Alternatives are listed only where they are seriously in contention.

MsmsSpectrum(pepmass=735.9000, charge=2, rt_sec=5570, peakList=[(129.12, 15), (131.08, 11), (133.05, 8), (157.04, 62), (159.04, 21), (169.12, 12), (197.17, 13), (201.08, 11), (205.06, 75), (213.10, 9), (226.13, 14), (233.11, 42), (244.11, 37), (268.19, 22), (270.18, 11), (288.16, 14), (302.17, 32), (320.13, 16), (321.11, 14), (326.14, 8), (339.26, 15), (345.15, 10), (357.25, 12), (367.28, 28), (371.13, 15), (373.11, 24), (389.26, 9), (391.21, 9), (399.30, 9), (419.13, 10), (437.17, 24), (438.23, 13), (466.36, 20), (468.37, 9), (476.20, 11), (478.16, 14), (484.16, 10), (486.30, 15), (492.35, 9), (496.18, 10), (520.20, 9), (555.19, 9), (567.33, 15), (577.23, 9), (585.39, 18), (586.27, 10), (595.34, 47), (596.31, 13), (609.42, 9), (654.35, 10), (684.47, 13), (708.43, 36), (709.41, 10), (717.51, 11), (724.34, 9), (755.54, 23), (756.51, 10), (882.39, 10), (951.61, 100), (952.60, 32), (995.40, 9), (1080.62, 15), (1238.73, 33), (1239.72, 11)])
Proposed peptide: TMSAEPVAVVELPK (confident)
Mods: none; Molecular formula: C65H111N15O21S; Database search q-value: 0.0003; Observed mass: 1469.785 Da; Residues whose order the peaks leave open: T1-M2, P6-V7, P13-K14
Marked peaks:
129.12  y1-H2O
205.06  a2
226.13  y2-H2O
233.11  b2
244.11  y2
302.17  b3-H2O
320.13  b3
339.26  y3-H2O
357.25  y3
373.11  b4-H2O
391.21  b4
486.30  y4
520.20  b5
567.33  y5-H2O or y11-H2O 2+
585.39  y5
684.47  y6
755.54  y7
756.51  y7 M+1
951.61  y9
952.60  y9 M+1
1080.62  y10
1238.73  y12
1239.72  y12 M+1

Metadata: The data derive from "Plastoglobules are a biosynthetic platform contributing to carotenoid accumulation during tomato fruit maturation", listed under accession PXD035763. Sample: Solanum lycopersicum. The digestion used trypsin. The data come from Orbitrap Exploris 480. Fragment masses are of low resolution, good to about 0.5 m/z.